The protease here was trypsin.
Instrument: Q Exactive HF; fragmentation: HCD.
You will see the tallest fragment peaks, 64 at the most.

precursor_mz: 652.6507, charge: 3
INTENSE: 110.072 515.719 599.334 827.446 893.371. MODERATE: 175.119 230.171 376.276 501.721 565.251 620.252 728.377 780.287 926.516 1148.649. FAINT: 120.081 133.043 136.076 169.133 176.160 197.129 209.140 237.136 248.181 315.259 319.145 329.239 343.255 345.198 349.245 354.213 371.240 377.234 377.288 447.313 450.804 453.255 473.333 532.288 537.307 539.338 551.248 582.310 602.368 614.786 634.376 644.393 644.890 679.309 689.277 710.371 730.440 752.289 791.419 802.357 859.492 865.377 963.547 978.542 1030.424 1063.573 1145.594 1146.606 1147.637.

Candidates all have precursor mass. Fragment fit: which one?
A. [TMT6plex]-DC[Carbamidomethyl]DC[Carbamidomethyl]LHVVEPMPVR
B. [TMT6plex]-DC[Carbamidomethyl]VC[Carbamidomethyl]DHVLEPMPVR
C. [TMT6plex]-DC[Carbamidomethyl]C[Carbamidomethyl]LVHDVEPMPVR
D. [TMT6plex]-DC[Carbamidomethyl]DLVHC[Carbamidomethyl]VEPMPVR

Final answer: A, [TMT6plex]-DC[Carbamidomethyl]DC[Carbamidomethyl]LHVVEPMPVR. The b and y ions that match come to 17 for A, 7 for B, 9 for C and 10 for D.

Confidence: 0.99
Labelled peaks: {"110.07": "imm(H)", "133.04": "imm(C(cam))", "169.13": "int. PV-CO", "175.12": "y1", "197.13": "int. PV", "209.14": "int. HV-CO", "230.17": "tag ion", "237.14": "int. HV", "345.20": "b1", "354.21": "y3-NH3", "371.24": "y3", "515.72": "b6(2+)", "532.29": "y9(2+)", "565.25": "b7(2+)", "582.31": "y5-NH3", "599.33": "y5", "614.79": "b8(2+)", "620.25": "b3", "679.31": "b9(2+)", "710.37": "y6-H2O", "728.38": "y6", "752.29": "a4", "780.29": "b4", "827.45": "y7", "865.38": "a5", "893.37": "b5", "926.52": "y8", "1030.42": "b6", "1063.57": "y9"}